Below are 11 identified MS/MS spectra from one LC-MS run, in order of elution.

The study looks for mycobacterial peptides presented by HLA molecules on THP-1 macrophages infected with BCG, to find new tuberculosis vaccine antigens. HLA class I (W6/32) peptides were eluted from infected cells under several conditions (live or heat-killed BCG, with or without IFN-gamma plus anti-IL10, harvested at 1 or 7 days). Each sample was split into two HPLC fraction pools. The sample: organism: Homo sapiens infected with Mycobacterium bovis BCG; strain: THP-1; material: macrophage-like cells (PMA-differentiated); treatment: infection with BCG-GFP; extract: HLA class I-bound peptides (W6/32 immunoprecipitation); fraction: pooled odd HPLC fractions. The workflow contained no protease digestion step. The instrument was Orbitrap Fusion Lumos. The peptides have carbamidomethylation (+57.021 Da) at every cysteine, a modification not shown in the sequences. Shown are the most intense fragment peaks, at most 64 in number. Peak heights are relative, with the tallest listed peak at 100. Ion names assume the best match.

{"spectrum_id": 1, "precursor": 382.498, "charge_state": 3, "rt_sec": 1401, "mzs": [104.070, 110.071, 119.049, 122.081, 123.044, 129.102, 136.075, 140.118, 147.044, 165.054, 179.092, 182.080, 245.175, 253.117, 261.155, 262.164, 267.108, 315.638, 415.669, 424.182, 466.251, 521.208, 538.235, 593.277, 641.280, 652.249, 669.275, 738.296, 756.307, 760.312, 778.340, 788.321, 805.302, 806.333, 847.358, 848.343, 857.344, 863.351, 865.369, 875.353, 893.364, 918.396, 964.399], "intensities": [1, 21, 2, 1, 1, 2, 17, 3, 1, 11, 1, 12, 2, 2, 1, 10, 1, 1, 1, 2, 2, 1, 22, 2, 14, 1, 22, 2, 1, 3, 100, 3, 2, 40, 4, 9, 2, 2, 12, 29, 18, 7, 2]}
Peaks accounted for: 182.080 -> y1 +Y; 253.117 -> y2 +A; 267.108 -> b2 +HE; 538.235 -> b4 +RD; 669.275 -> b5 +M; 806.333 -> b6 +H; 893.364 -> b7 +S; 964.399 -> b8 +A; 521.208 -> b4-NH3; 652.249 -> b5-NH3; 788.321 -> b6-H2O; 875.353 -> b7-H2O; 641.280 -> a5; 778.340 -> a6; 865.369 -> a7; 110.071 -> immonium H; 136.075 -> immonium Y
Best candidate: HERDMHSAY
Chance of being right: 0.99
Other possibilities: none
Protein match: U1 small nuclear ribonucleoprotein 70 kDa (SNRNP70, P08621)

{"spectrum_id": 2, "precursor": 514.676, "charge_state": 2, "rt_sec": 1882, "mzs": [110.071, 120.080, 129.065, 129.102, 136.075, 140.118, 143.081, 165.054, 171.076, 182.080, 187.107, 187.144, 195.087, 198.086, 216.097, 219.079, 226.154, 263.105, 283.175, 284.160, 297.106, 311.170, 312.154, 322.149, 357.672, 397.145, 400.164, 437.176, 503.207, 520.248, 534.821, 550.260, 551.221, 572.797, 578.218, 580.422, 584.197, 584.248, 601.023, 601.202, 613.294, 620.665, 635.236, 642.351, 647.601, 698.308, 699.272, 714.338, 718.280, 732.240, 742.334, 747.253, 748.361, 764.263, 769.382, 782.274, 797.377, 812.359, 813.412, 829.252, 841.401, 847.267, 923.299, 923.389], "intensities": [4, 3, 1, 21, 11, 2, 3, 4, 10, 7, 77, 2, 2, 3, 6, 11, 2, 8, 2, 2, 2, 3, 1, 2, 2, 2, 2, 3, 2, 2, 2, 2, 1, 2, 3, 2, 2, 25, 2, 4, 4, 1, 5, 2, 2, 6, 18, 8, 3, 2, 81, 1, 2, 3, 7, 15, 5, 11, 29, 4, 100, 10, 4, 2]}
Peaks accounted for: 182.080 -> y1 +Y; 297.106 -> y2 +D; 578.218 -> y5 +HGS; 635.236 -> y6 +G; 782.274 -> y7 +M(ox); 732.240 -> b7; 847.267 -> b8 +D; 718.280 -> y7-CH4SO; 764.263 -> y7-H2O; 829.252 -> b8-H2O; 219.079 -> a2; 110.071 -> immonium H; 136.075 -> immonium Y
Best candidate: DMM(ox)GHGSDY
Chance of being right: 0.90
Other possibilities: none
Protein match: X-ray repair cross-complementing protein 6 (XRCC6, P12956)
Probably mixed in: NTIDPSHPM(ox) [z=2] - 216.097 -> b2; 263.105 -> y2; 400.164 -> y3; 584.248 -> y5; 699.272 -> y6; 812.359 -> y7

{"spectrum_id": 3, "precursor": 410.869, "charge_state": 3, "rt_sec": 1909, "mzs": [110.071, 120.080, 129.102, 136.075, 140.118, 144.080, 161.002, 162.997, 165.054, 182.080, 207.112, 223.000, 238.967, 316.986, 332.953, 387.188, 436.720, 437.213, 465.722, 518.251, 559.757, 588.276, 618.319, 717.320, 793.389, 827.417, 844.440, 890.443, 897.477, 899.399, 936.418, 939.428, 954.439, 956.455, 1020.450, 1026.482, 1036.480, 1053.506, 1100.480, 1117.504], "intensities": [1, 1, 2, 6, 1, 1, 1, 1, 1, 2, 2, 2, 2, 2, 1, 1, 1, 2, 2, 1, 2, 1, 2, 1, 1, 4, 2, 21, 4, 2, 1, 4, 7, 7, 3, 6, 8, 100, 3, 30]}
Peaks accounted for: 182.080 -> y1 +Y; 588.276 -> y4 +RSY; 717.320 -> y5 +E; 437.213 -> y6 2+ +R; 1020.450 -> y7 +M(ox); 1117.504 -> y8 +P; 956.455 -> y7-CH4SO; 1053.506 -> y8-CH4SO; 1100.480 -> y8-NH3; 136.075 -> immonium Y
Best candidate: LPM(ox)RERSYY
Chance of being right: 0.99
Other possibilities: none
Protein match: Signal recognition particle subunit SRP72 (SRP72, O76094)

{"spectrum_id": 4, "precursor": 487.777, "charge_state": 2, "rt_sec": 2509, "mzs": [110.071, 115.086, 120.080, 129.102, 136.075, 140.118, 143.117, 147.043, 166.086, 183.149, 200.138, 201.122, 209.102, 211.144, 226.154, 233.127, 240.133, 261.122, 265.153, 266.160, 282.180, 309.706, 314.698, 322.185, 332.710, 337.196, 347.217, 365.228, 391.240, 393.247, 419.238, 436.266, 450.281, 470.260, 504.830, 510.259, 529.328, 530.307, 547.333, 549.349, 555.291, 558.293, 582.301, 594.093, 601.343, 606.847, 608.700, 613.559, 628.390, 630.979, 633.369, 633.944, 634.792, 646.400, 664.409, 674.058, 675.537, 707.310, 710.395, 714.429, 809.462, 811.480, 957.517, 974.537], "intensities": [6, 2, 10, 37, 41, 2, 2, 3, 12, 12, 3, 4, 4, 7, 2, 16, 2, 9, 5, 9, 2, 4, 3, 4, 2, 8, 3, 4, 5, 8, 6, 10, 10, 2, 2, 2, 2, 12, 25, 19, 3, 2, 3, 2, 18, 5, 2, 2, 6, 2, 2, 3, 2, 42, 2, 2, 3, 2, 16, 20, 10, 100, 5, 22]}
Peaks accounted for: 166.086 -> y1 +F; 265.153 -> y2 +V; 393.247 -> y3 +K; 530.307 -> y4 +H; 601.343 -> y5 +A; 714.429 -> y6 +L; 811.480 -> y7 +P; 261.122 -> b2 +YP; 582.301 -> b5 +LAH; 710.395 -> b6 +K; 809.462 -> b7 +V; 233.127 -> a2; 974.537 -> parent; 183.149 -> internal PL-CO; 209.102 -> internal AH; 211.144 -> internal PL; 266.160 -> internal HK; 282.180 -> internal PLA; 322.185 -> internal LAH; 337.196 -> internal AHK; 365.228 -> internal HKV; 419.238 -> internal PLAH; 436.266 -> internal AHKV; 450.281 -> internal LAHK; 547.333 -> internal PLAHK; 646.400 -> internal PLAHKV; 110.071 -> immonium H; 120.080 -> immonium F; 136.075 -> immonium Y
Best candidate: YPLAHKVF
Chance of being right: 0.99
Other possibilities: none
Protein match: Probable ATP-dependent RNA helicase DDX20 (DDX20, Q9UHI6)

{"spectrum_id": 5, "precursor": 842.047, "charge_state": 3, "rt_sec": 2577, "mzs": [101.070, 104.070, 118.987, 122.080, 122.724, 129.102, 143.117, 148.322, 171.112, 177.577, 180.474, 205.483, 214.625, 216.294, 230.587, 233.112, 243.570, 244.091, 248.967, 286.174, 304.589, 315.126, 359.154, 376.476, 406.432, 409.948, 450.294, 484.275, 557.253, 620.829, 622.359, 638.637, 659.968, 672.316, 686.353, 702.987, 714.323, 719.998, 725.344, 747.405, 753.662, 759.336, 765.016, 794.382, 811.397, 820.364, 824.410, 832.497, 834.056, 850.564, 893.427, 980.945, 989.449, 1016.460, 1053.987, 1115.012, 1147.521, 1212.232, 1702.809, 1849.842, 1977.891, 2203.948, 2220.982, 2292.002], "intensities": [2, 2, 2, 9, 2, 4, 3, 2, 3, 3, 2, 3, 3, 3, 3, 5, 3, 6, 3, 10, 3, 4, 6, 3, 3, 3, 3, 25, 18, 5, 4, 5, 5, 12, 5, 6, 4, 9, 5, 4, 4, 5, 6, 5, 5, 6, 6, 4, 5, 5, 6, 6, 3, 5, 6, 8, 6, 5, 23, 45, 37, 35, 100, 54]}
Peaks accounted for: 233.112 -> y2 +VD; 620.829 -> b11 2+; 686.353 -> b12 2+ +M; 794.382 -> b14 2+ +SE; 1702.809 -> b15 +D; 1849.842 -> b16 +M(ox); 1977.891 -> b17 +Q; 989.449 -> b17 2+; 2220.982 -> b19 +QD; 2292.002 -> b20 +A; 1053.987 -> y19-NH3 2+; 980.945 -> b17-NH3 2+; 2203.948 -> b19-NH3; 143.117 -> internal AV-CO; 171.112 -> internal AV; 244.091 -> internal QD; 315.126 -> internal QDA; 101.070 -> immonium Q
Best candidate: (ac)-SDRKAVIKNADMSEDM(ox)QQDAVD
Chance of being right: 0.90
Other possibilities: none
Protein match: Dynein light chain 2, cytoplasmic (DYNLL2, Q96FJ2)

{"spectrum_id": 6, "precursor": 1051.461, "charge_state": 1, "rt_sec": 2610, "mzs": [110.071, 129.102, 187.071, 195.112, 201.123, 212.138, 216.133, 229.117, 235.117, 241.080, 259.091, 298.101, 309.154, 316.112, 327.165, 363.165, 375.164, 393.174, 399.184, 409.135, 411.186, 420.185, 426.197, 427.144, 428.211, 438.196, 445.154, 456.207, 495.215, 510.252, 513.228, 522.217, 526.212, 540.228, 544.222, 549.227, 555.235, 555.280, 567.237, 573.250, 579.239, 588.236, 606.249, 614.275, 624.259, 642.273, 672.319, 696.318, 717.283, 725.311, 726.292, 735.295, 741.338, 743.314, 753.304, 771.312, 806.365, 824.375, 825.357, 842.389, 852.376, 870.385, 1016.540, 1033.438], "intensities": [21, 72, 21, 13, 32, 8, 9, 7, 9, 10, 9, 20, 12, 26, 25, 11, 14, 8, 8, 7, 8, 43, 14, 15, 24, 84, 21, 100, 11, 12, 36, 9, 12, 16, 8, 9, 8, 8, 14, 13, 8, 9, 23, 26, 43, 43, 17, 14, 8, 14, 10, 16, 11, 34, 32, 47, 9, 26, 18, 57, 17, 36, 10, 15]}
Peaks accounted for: 327.165 -> b3 +(pyro)-QSK; 456.207 -> b4 +E; 513.228 -> b5 +G; 642.273 -> b6 +E; 771.312 -> b7 +E; 870.385 -> b8 +V; 438.196 -> b4-H2O; 495.215 -> b5-H2O; 624.259 -> b6-H2O; 753.304 -> b7-H2O; 852.376 -> b8-H2O; 428.211 -> a4; 614.275 -> a6; 743.314 -> a7; 842.389 -> a8; 1033.438 -> parent-H2O; 298.101 -> internal EGE-H2O; 316.112 -> internal EGE; 445.154 -> internal EGEE
Best candidate: (pyro)-QSKEGEEVY
Chance of being right: 0.99
Other possibilities: none
Protein match: Integrator complex subunit 1 (INTS1, Q8N201)

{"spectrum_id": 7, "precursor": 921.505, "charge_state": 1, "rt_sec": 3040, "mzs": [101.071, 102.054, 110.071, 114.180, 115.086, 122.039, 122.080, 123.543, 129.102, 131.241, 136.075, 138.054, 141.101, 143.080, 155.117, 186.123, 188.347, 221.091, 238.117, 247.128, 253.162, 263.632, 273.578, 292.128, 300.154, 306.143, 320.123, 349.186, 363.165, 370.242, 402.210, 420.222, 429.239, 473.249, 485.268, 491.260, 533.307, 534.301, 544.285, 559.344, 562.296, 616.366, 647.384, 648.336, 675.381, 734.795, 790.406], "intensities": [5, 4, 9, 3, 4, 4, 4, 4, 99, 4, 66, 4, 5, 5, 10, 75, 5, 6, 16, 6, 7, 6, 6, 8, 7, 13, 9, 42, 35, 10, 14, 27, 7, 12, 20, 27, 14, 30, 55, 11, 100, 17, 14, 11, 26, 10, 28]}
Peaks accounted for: 247.128 -> y2 +DL; 559.344 -> y5 +KAL; 616.366 -> y6 +G; 143.080 -> b2 +AA; 306.143 -> b3 +Y; 363.165 -> b4 +G; 491.260 -> b5 +K; 562.296 -> b6 +A; 675.381 -> b7 +L; 790.406 -> b8 +D; 473.249 -> b5-H2O; 544.285 -> b6-H2O; 115.086 -> a2; 534.301 -> a6; 647.384 -> a7; 186.123 -> internal GK; 221.091 -> internal YG; 292.128 -> internal AYG; 300.154 -> internal ALD; 349.186 -> internal YGK; 370.242 -> internal GKAL; 420.222 -> internal AYGK; 136.075 -> immonium Y
Best candidate: AAYGKALDL
Chance of being right: 0.99
Other possibilities: none
Protein match: Toll-like receptor 8 (TLR8, Q9NR97)

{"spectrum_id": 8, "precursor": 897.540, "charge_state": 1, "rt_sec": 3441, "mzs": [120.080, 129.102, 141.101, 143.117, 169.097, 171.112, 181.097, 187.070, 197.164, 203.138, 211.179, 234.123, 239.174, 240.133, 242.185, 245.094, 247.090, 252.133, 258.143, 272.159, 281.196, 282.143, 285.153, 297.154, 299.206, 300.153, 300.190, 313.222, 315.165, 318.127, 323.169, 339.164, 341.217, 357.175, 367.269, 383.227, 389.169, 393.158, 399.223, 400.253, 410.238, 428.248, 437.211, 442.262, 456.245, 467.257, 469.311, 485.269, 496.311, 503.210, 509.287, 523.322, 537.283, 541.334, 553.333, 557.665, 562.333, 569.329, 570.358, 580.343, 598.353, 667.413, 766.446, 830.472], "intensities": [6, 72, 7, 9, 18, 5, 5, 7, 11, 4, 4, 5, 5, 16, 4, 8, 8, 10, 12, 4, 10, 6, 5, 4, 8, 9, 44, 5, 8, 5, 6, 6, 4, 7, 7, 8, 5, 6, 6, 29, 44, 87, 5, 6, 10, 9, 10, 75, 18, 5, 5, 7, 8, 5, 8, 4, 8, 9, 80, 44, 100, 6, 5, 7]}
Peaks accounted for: 203.138 -> y2 +AL; 300.190 -> y3 +P; 171.112 -> b2 +GL; 299.206 -> b3 +K; 428.248 -> b4 +E; 485.269 -> b5 +G; 598.353 -> b6 +I; 766.446 -> b8 +PA; 410.238 -> b4-H2O; 467.257 -> b5-H2O; 580.343 -> b6-H2O; 143.117 -> a2; 400.253 -> a4; 570.358 -> a6; 141.101 -> internal PA-CO; 169.097 -> internal PA; 187.070 -> internal EG; 240.133 -> internal KE-H2O; 242.185 -> internal LK; 258.143 -> internal KE; 282.143 -> internal EGI-H2O; 297.154 -> internal KEG-H2O; 300.153 -> internal EGI; 315.165 -> internal KEG
Best candidate: GLKEGIPAL
Chance of being right: 0.90
Other possibilities: none

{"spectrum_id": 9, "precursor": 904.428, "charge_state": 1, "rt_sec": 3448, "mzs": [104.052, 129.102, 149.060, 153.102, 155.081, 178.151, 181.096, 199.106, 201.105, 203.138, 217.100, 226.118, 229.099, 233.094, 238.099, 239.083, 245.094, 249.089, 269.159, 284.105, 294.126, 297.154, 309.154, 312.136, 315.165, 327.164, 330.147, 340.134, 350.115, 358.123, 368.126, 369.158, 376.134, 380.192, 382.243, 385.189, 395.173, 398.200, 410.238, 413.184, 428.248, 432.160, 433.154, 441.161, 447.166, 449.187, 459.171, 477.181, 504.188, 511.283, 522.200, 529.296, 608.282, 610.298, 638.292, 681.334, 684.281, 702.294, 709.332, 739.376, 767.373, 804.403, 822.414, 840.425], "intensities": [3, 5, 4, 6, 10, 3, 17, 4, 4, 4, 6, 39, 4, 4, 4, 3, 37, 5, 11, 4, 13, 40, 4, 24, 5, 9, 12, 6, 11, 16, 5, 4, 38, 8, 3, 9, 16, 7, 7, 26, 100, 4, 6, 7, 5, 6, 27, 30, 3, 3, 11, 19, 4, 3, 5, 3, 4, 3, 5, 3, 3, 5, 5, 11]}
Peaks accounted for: 203.138 -> y2 +AL; 428.248 -> y5 +PGA; 529.296 -> y6 +T; 245.094 -> b2 +M(ox)P; 376.134 -> b3 +M; 477.181 -> b4 +T; 702.294 -> b7 +PGA; 511.283 -> y6-H2O; 739.376 -> y8-H2O; 181.096 -> b2-CH4SO; 312.136 -> b3-CH4SO; 413.184 -> b4-CH4SO; 459.171 -> b4-H2O; 638.292 -> b7-CH4SO; 684.281 -> b7-H2O; 709.332 -> b8-CH4SO; 217.100 -> a2; 449.187 -> a4; 840.425 -> parent-CH4SO; 226.118 -> internal PGA; 297.154 -> internal PGAA; 327.164 -> internal TPGA; 330.147 -> internal PMT; 104.052 -> immonium M
Best candidate: M(ox)PMTPGAAL
Chance of being right: 0.85
Other possibilities: MPM(ox)TPGAAL (0.10)
Localization is not certain.
Protein match: Insulin receptor substrate 2 (IRS2, Q9Y4H2)

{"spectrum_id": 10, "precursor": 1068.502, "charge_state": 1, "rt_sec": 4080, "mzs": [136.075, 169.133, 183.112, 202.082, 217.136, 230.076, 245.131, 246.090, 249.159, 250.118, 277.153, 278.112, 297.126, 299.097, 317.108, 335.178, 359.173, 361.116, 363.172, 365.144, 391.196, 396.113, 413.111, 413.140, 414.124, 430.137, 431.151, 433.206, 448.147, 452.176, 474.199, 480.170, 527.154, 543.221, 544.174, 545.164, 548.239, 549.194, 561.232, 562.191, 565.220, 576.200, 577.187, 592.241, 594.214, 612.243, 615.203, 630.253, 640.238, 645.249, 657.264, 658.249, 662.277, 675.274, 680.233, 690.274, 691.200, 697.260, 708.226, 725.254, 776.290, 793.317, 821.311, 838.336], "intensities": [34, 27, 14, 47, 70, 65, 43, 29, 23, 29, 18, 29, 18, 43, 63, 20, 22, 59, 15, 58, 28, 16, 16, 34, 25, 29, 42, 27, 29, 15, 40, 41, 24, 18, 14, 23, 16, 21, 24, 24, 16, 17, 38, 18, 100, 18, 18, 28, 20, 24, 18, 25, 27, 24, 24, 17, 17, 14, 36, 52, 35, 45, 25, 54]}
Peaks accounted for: 245.131 -> b2 +IM; 359.173 -> b3 +N; 474.199 -> b4 +D; 561.232 -> b5 +S; 675.274 -> b6 +N; 838.336 -> b7 +Y; 543.221 -> b5-H2O; 657.264 -> b6-H2O; 658.249 -> b6-NH3; 821.311 -> b7-NH3; 217.136 -> a2; 299.097 -> internal NDS-H2O; 317.108 -> internal NDS; 361.116 -> internal MND; 365.144 -> internal SNY; 391.196 -> internal NYI; 431.151 -> internal NDSN; 448.147 -> internal MNDS; 480.170 -> internal DSNY; 136.075 -> immonium Y
Best candidate: IMNDSNYIV
Chance of being right: 0.99
Other possibilities: none
Protein match: Macrophage colony-stimulating factor 1 receptor (CSF1R, P07333)

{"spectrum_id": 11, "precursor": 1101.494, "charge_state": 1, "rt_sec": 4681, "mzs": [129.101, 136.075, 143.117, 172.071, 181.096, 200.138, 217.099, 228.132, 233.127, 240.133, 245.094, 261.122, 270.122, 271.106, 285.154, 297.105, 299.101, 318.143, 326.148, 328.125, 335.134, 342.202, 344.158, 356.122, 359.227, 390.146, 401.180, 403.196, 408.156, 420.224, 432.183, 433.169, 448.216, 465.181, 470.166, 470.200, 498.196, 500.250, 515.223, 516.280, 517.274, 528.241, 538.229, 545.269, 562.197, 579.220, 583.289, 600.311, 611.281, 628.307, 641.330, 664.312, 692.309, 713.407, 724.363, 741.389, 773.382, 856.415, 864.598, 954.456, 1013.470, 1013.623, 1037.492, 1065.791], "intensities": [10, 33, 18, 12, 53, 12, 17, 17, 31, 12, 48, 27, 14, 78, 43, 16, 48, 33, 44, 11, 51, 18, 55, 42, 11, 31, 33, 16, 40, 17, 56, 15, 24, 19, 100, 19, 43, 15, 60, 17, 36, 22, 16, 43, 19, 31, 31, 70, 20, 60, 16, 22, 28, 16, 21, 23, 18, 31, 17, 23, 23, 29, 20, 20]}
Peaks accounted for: 297.105 -> y2 +DY; 954.456 -> y8; 245.094 -> b2 +M(ox)P; 408.156 -> b3 +Y; 465.181 -> b4 +G; 579.220 -> b5 +N; 692.309 -> b6 +L; 181.096 -> b2-CH4SO; 344.158 -> b3-CH4SO; 401.180 -> b4-CH4SO; 515.223 -> b5-CH4SO; 562.197 -> b5-NH3; 628.307 -> b6-CH4SO; 741.389 -> b7-CH4SO; 856.415 -> b8-CH4SO; 217.099 -> a2; 664.312 -> a6; 1037.492 -> parent-CH4SO; 136.075 -> immonium Y
Best candidate: M(ox)PYGNLLDY
Chance of being right: 0.90
Other possibilities: none
Protein match: Tyrosine-protein kinase ABL2 (ABL2, P42684)